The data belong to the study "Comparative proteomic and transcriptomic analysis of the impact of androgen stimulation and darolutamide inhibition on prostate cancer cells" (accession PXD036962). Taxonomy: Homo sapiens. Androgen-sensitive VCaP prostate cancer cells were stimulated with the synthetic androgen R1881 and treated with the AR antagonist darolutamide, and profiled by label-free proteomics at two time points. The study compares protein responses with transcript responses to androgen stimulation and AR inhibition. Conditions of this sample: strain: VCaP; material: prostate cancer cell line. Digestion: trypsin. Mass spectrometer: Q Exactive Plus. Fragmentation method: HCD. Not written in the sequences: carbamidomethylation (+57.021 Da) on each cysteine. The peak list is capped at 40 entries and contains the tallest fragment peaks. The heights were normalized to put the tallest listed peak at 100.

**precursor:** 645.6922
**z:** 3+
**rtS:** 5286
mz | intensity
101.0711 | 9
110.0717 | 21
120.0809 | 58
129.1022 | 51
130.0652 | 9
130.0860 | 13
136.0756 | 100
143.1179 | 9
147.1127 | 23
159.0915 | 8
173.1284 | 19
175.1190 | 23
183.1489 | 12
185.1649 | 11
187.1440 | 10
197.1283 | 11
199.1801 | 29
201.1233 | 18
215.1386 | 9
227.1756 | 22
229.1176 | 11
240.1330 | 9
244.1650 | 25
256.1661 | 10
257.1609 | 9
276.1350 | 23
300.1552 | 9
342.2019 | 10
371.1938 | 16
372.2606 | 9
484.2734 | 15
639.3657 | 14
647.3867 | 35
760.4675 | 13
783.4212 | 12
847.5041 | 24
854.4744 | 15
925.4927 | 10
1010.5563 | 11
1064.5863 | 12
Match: [Formyl]-KVDIIADAAYSIFQKPK (45%); or K[Formyl]VDIIADAAYSIFQKPK (15%); or another sequence or form (40%)
Same sequence; the site is what is uncertain.
Measured neutral mass: 1934.055 Da
Assignments under the best match:
101.0711 → immonium Q
120.0809 → immonium F
129.1022 → a(1)+
130.0860 → y(1)-NH3+
136.0756 → immonium Y
147.1127 → y(1)+
173.1284 → int SI-CO
199.1801 → int II-CO
201.1233 → int SI
227.1756 → int II
229.1176 → int DI
244.1650 → y(2)+
256.1661 → b(2)+
257.1609 → int QK
276.1350 → int FQ
300.1552 → int IAD
342.2019 → int DII
371.1938 → b(3)+
372.2606 → y(3)+
484.2734 → b(4)+
647.3867 → y(5)+
760.4675 → y(6)+
783.4212 → b(7)+
847.5041 → y(7)+
854.4744 → b(8)+
925.4927 → b(9)+
1010.5563 → y(8)+
1064.5863 → y(9)-NH3+